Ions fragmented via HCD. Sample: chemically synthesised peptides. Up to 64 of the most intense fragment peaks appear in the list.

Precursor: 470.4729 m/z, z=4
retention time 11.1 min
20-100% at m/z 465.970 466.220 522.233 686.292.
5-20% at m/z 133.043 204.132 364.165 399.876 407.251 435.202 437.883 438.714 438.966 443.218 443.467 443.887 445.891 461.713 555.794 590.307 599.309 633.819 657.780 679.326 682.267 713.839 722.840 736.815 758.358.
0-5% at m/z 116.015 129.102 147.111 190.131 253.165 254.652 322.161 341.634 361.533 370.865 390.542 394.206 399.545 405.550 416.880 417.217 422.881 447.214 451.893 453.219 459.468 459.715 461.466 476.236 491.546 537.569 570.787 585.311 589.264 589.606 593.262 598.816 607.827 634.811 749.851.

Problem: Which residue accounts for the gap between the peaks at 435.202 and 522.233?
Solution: Gap 87.031: serine (S), residue mass 87.032.

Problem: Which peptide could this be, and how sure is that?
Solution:
1. IRHTGERPYSC[Carbamidomethyl]SAC[Carbamidomethyl]GK	confident

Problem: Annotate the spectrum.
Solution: 129.10 is y1-H2O | 133.04 is C(cam) immonium | 147.11 is y1 | 204.13 is y2 | 253.17 is b2-NH3 | 254.65 is b4++ | 341.63 is y6++ | 364.17 is y3 | 370.87 is b9+++ | 399.88 is b10+++ | 407.25 is b3 | 435.20 is y4 | 453.22 is b11+++ | 465.97 is precursor-H2O++++ | 466.22 is precursor-NH3++++ | 491.55 is y13+++ | 522.23 is y5 | 555.79 is b9++ | 589.26 is y15+++ | 590.31 is b10-H2O++ | 593.26 is y10++ | 599.31 is b10++ | 657.78 is y11++ | 679.33 is b11++ | 682.27 is y6 | 686.29 is y12++ | 713.84 is b12-H2O++ | 722.84 is b12++ | 736.82 is y13++ | 749.85 is b13-NH3++ | 758.36 is b13++

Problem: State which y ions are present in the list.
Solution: y1, y2, y3, y4, y5, y6, y10, y11, y12, y13 and y15.

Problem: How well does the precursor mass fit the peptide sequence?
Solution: A theoretical m/z of 470.4729 puts the error at 0.0 ppm.